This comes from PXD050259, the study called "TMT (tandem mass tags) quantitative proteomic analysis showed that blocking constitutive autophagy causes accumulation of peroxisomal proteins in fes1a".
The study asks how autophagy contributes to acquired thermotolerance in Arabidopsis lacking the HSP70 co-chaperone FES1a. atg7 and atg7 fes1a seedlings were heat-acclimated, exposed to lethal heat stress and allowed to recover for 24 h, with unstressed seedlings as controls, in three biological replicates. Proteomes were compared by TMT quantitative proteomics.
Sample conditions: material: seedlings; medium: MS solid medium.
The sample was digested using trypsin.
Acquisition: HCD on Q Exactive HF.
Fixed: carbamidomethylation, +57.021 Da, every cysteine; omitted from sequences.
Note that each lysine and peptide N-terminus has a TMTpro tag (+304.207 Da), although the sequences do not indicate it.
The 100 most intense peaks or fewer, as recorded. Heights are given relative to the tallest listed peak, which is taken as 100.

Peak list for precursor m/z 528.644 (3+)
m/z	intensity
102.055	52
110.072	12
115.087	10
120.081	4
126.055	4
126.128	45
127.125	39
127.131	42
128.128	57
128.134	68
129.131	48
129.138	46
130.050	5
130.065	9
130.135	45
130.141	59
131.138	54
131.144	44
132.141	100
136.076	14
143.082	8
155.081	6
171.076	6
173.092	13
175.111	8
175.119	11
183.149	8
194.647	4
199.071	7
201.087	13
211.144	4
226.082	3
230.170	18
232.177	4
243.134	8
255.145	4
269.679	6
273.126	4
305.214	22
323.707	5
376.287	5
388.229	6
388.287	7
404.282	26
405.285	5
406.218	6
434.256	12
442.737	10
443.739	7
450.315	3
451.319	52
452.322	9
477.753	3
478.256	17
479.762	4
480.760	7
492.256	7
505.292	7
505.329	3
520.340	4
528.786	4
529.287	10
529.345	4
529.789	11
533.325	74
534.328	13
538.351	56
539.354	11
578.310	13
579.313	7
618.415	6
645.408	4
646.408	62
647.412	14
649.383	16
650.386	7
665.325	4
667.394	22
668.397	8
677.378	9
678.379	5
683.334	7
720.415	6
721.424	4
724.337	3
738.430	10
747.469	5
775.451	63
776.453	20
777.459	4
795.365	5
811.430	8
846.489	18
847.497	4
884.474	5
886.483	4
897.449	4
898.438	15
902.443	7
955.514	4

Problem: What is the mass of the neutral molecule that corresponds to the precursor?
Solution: Neutral mass: 1582.910 Da; formula: (m/z − 1.00728) × 3.

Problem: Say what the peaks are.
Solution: 102.055 immonium E, 115.087 internal-AA-CO, 126.128 reporter ion, 127.125 reporter ion, 127.131 reporter ion, 128.128 reporter ion, 128.134 reporter ion, 129.131 reporter ion, 129.138 reporter ion, 130.135 reporter ion, 130.141 reporter ion, 131.138 reporter ion, 131.144 reporter ion, 132.141 reporter ion, 143.082 internal-AA, 173.092 internal-EA-CO, 201.087 internal-EA, 243.134 internal-EL, 269.679 y2^2, 305.214 intact tag, 376.287 a1, 404.282 b1, 405.285 b1+i, 451.319 y1, 452.322 y1+i, 505.329 a2, 520.340 y2-H2O, 533.325 b2, 534.328 b2+i, 538.351 y2, 539.354 y2+i, 618.415 a3, 646.408 b3, 647.412 b3+i, 649.383 y3-H2O, 650.386 y3-H2O+i, 667.394 y3, 668.397 y3+i, 720.415 y4-H2O, 721.424 y4-H2O+i, 738.430 y4, 775.451 b4, 776.453 b4+i, 777.459 b4+2i, 846.489 b5, 847.497 b5+i

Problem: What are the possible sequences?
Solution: VELEAAESK
Assignment confidence: 99%
Competing matches: none found

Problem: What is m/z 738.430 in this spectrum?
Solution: Ion: y4. m/z: 738.430. Corresponds to the last 4 residues (AESK), charge 1+.